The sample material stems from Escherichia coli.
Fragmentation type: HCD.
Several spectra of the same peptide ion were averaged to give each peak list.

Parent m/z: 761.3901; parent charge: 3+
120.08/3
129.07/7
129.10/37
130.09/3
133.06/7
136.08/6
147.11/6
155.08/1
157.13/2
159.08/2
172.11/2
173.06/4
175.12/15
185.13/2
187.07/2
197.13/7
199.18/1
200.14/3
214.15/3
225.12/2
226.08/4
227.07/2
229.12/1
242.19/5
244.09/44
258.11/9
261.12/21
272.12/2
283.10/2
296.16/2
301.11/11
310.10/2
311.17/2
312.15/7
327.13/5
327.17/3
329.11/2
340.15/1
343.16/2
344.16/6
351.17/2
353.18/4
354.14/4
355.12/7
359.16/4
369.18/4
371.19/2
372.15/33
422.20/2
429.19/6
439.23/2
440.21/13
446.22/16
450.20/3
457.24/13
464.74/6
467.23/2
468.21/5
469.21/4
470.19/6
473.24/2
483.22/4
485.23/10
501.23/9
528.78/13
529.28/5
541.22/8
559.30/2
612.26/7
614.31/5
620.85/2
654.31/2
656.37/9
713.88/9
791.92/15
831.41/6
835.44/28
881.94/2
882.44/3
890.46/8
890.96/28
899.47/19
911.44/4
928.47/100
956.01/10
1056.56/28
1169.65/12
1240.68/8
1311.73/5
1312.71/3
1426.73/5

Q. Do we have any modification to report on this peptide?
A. Yes, the peptide is modified: carbamylation on M21.

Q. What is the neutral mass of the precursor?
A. 2281.148 Da, calculated as (m/z − 1.00728) × 3.

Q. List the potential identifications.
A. AGDQIQSGVDAAIKPGNTLPM(+43.01)R 0.99

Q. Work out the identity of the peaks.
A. b2 at 129.07, int PG at 155.08, int AI-CO at 157.13, int DA-CO at 159.08, int GD at 173.06, y1 at 175.12, int AI at 185.13, int DA at 187.07, b3-H2O at 226.08, int IK at 242.19, b3 at 244.09, int DAA at 258.11, int GVD at 272.12, int GDQ at 301.11, int GVDA at 343.16, a4 at 344.16, b4-H2O at 354.14, b4-NH3 at 355.12, int SGVD at 359.16, int DAAI at 371.19, b4 at 372.15, y3-NH3 at 429.19, y3 at 446.22, a5 at 457.24, y8++ at 464.74, b5-H2O at 467.23, b5-NH3 at 468.21, b5 at 485.23, y9++ at 528.78, y9++ iso1 at 529.28, y4 at 559.30, y11++ at 620.85, y12++ at 656.37, y13++ at 713.88, y15++ at 791.92, y7 at 831.41, y16++ at 835.44, y17-H2O++ at 890.46, y17-NH3++ at 890.96, y17++ at 899.47, y8-NH3 at 911.44, y8 at 928.47, y18++ at 956.01, y9 at 1056.56, y10 at 1169.65, y11 at 1240.68, y12 at 1311.73, y12 iso1 at 1312.71, y13 at 1426.73

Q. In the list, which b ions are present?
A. b2, b3, b4 and b5.

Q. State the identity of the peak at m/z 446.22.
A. m/z 446.22: y3, the last 3 residues (PMR), charge 1+.

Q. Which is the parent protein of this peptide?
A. Large ribosomal subunit protein uL2 (rplB, P60422), residues 112 to 133.

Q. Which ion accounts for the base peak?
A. At m/z 928.47: y8, corresponding to the last 8 residues (PGNTLPMR), charge 1+.